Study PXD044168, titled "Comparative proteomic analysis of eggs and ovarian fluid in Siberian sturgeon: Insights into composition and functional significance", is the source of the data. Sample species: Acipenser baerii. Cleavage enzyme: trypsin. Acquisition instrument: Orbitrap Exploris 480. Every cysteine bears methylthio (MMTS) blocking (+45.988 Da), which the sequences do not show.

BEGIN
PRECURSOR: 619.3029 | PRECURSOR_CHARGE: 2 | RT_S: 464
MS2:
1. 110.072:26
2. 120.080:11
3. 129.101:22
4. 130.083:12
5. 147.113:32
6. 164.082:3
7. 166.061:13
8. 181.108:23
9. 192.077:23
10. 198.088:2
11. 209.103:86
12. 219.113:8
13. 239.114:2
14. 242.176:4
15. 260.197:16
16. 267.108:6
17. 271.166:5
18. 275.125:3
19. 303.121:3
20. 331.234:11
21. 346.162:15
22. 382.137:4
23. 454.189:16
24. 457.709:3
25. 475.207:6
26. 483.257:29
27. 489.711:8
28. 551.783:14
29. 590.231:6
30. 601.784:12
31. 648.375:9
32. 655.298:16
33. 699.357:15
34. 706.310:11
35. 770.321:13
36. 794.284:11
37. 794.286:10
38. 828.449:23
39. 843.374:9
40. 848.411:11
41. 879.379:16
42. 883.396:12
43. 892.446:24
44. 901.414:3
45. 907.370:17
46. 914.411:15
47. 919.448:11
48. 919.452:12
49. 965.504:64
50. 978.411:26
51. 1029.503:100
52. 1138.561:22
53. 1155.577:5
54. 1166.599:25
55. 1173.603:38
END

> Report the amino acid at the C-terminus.
The residue is lysine (K).

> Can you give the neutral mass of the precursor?
1236.591 Da, found by subtracting 1.00728 from the m/z and multiplying the difference by 2.

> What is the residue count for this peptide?
11 residues.

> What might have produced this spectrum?
AHHEDM[Oxidation]GLALK
Confidence: near certain

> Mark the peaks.
y9 (1029.503) | b2 (209.103) | y9-CH4SO (965.504) | y1 (147.113) | H immonium (110.072) | b9 (978.411) | y8 (892.446) | a2 (181.108) | y8-CH4SO (828.449) | y1-H2O (129.101) | b8 (907.370) | b8++ (454.189) | a8 (879.379) | y2 (260.197) | b9-CH4SO (914.411) | b3 (346.162) | y3 (331.234) | b7 (794.286) | b8-CH4SO (843.374) | y6 (648.375) | b9++ (489.711) | b5 (590.231) | b4 (475.207) | int. HE (267.108) | int. HED (382.137) | int. HH (275.125) | int. HE-CO (239.114)

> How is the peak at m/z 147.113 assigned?
The ion observed at m/z 147.113 is y1. It represents the last residue (K), charge 1+.

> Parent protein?
Vitellogenin (EOD39_12989, A0A662YPP2, Acipenser ruthenus), residues 468 to 478.

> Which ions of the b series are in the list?
b2, b3, b4, b5, b7, b8 and b9.